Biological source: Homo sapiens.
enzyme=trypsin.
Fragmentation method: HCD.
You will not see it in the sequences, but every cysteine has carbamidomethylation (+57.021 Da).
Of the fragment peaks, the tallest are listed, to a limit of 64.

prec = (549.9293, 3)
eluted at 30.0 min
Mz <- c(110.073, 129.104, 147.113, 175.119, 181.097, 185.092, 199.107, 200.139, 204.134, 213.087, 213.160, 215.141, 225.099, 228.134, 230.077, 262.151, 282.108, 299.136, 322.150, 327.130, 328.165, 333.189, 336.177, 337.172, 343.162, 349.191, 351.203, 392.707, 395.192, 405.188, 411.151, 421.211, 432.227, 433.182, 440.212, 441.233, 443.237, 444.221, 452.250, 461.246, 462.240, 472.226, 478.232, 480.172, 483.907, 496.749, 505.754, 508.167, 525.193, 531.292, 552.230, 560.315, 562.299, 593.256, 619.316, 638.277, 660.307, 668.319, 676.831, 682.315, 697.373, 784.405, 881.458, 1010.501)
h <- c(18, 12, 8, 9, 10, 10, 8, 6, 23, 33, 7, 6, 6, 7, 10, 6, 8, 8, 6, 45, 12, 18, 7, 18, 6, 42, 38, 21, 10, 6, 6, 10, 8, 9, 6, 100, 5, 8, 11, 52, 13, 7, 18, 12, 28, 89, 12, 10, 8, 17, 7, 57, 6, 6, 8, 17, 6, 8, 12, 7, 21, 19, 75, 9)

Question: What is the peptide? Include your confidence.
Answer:
1. [Gln->pyro-Glu]-QSPDNLEPSHVQASR (0.99)

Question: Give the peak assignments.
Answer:
y1	175.119
y2	262.151
y3	333.189
y4	461.246
y5	560.315
y6	697.373
y6²⁺	349.191
y7	784.405
y7²⁺	392.707
y8	881.458
y8²⁺	441.233
y9	1010.501
y9²⁺	505.754
y10²⁺	562.299
y11²⁺	619.316
y12²⁺	676.831
y13³⁺	483.907
b4	411.151
b5	525.193
b6	638.277
y4-H2O	443.237
y4-NH3	444.221
y8-H2O²⁺	432.227
y9-H2O²⁺	496.749
y12-NH3²⁺	668.319
b5-NH3	508.167
internal-SP	185.092
internal-NL-CO	200.139
internal-PD	213.087
internal-SH	225.099
internal-NL	228.134
internal-DN	230.077
internal-PSH	322.150
internal-PDN	327.130
internal-DNL	343.162
internal-PDNL	440.212
H immonium	110.073